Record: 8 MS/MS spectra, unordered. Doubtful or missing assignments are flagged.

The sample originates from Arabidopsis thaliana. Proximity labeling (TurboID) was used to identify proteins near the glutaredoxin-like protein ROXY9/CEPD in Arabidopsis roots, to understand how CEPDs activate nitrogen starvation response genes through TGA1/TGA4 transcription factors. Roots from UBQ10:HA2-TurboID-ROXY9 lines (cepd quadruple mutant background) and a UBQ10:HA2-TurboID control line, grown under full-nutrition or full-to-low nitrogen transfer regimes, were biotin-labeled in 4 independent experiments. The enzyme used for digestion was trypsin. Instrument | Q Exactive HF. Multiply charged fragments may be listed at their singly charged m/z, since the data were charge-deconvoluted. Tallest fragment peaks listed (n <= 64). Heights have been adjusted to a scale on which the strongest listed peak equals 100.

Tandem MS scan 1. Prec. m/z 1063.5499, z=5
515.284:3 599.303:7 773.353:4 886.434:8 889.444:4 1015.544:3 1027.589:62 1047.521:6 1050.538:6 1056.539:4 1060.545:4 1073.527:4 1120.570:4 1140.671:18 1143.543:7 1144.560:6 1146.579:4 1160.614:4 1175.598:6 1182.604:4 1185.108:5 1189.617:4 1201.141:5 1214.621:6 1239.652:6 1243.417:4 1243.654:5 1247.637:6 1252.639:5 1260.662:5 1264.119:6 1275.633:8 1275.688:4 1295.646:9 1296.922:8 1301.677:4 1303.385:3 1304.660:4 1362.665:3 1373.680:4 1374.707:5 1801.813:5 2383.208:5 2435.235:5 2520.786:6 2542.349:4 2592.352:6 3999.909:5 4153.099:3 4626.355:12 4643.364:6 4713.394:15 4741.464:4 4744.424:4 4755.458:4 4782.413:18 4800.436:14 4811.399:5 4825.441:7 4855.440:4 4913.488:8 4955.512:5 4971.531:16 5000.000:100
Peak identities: none
Proposed peptide: no reliable match
Neutral mass: 5312.713 Da

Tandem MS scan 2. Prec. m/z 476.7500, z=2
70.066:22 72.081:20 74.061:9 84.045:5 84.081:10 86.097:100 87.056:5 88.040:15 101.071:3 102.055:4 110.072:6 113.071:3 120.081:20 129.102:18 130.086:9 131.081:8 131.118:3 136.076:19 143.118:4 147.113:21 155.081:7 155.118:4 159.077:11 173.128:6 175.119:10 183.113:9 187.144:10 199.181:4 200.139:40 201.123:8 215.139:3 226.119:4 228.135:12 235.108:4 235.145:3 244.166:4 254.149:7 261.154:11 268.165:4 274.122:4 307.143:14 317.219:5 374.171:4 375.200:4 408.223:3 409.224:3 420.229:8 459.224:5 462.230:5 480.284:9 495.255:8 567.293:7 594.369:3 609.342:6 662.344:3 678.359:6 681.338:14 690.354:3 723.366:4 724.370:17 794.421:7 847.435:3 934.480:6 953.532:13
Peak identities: 147.113 y1, 307.143 y2, 420.229 y3, 567.293 y4, 681.338 y5, 794.421 y6, 159.077 b2, 129.102 y1-H2O, 130.086 y1-NH3, 254.149 b3-H2O, 131.081 a2, 244.166 a3, 375.200 LNF internal, 74.061 Imm-T, 84.081 Imm-K-NH3, 86.097 Imm-L/I, 87.056 Imm-N, 120.081 Imm-F
Proposed peptide: GTLNFLC(cam)K 95%
Modified residues: carbamidomethylation on C7
Formula: C42H69N11O12S
Error: +0.7 ppm
Neutral mass: 951.485 Da

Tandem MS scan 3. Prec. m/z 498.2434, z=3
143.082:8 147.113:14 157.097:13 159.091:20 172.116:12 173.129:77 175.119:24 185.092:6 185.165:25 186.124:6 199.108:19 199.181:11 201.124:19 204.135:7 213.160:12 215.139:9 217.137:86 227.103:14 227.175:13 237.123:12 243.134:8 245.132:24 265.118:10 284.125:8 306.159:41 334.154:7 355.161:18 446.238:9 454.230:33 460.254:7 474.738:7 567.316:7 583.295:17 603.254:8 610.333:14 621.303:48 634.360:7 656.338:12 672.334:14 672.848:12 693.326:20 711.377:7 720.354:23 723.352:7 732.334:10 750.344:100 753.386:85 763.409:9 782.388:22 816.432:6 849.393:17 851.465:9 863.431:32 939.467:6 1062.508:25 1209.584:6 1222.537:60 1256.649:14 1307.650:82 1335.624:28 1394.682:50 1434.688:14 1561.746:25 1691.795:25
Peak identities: 147.113 y1, 656.338 y6, 753.386 y7, 939.467 y8, 143.082 b2, 159.091 Imm-W
Proposed peptide: AATYFWPGSEVHK 65%
Neutral mass: 1491.708 Da

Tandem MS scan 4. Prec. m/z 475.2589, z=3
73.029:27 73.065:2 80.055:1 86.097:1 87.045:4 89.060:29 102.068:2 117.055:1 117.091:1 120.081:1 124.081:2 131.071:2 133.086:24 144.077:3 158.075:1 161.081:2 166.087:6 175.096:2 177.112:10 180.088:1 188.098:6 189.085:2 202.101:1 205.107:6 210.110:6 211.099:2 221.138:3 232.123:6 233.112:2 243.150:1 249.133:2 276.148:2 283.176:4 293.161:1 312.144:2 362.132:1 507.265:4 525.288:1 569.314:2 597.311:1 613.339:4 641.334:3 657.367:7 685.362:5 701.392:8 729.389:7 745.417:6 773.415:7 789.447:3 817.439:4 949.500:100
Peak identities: none
Proposed peptide: no confident match
Neutral mass: 1422.755 Da

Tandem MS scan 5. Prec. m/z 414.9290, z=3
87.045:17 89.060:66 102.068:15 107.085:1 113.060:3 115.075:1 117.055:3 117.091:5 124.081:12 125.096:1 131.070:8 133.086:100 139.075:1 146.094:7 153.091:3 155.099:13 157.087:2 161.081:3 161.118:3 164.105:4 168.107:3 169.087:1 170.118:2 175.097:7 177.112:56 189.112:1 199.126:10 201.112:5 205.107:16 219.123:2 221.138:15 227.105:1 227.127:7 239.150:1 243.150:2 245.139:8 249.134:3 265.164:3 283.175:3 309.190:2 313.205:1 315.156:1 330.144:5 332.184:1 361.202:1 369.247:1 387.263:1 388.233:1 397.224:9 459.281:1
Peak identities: none
Proposed peptide: no reliable match
Neutral mass: 1241.765 Da

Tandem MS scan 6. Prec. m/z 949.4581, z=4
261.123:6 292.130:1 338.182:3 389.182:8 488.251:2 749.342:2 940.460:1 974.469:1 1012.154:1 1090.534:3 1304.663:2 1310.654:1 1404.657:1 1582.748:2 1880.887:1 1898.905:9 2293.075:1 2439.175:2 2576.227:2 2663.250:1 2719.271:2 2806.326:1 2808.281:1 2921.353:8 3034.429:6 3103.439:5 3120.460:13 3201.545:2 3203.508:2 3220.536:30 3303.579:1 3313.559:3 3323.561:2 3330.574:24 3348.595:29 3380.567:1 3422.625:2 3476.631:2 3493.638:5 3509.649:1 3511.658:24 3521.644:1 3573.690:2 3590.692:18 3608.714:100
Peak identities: none
Proposed peptide: unassigned
Neutral mass: 3793.803 Da

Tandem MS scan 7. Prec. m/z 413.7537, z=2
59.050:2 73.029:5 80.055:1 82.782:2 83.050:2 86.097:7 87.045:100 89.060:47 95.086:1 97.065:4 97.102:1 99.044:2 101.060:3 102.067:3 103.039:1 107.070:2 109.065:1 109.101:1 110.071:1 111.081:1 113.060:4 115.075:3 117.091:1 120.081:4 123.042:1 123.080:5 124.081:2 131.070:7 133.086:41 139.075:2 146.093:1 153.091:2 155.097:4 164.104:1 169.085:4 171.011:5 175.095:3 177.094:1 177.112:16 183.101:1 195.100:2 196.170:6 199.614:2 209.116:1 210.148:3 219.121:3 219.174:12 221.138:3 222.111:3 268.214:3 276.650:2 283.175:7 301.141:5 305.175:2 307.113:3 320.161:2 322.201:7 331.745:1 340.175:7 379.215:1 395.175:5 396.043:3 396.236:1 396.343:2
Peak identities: none
Proposed peptide: none found
Neutral mass: 825.493 Da

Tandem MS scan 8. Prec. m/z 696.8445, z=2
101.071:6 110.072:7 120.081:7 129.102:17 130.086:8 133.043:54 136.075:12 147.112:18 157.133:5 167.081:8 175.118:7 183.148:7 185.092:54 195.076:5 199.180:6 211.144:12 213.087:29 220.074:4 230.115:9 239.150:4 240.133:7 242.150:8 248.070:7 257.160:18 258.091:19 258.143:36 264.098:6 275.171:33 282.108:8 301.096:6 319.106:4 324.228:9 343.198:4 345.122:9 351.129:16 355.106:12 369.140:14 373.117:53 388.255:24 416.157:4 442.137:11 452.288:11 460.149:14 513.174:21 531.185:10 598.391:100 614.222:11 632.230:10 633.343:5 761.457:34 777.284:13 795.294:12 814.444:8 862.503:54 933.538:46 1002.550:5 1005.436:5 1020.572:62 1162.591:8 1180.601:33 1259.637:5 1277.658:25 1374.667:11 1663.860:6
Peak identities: none
Proposed peptide: not identified
Neutral mass: 1391.674 Da